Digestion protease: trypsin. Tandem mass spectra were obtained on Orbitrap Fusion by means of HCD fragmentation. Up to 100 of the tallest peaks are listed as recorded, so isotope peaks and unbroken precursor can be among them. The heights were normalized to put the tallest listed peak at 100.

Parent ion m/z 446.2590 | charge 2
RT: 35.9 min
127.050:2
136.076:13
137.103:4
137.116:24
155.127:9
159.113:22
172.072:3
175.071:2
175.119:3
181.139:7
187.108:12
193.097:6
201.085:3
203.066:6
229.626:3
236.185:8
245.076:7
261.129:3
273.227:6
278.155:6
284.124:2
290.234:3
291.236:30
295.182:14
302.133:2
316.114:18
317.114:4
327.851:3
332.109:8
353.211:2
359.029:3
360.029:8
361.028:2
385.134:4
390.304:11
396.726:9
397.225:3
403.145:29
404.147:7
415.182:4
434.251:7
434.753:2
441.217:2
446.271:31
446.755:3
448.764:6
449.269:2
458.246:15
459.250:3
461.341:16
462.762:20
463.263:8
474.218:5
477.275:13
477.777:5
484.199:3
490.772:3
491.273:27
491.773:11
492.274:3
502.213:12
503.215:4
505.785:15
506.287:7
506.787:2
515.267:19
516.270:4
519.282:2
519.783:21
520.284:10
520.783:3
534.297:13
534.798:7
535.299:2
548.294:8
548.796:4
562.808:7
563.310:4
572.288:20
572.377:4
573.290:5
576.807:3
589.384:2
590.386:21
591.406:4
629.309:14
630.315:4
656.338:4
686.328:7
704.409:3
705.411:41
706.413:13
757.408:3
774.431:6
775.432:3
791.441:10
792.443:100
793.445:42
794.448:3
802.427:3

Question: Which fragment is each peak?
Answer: 155.127 (y1 +K[Label:13C(6)15N(2)]), 291.236 (y2 +K[Label:13C(6)15N(2)]), 390.304 (y3 +V), 461.341 (y4 +A), 590.386 (y5 +E), 705.411 (y6 +D), 353.211 (y6(2+)), 792.443 (y7 +S), 396.726 (y7(2+)), 187.108 (b2 +VS), 302.133 (b3 +D), 502.213 (b5 +EA), 137.116 (y1-H2O), 273.227 (y2-H2O), 572.377 (y5-H2O), 774.431 (y7-H2O), 284.124 (b3-H2O), 484.199 (b5-H2O), 159.113 (a2), 474.218 (a5), 316.114 (int. DEA), 332.109 (int. SDE), 403.145 (int. SDEA), 415.182 (int. DEAV), 317.114 (int. DEA 13C), 397.225 (y7(2+) 13C), 404.147 (int. SDEA 13C), 503.215 (b5 13C), 706.413 (y6 13C), 775.432 (y7-H2O 13C), 793.445 (y7 13C), 794.448 (y7 13C2)

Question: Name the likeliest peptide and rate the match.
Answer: VSDEAVK[Label:13C(6)15N(2)]K[Label:13C(6)15N(2)]
Probability correct: 0.99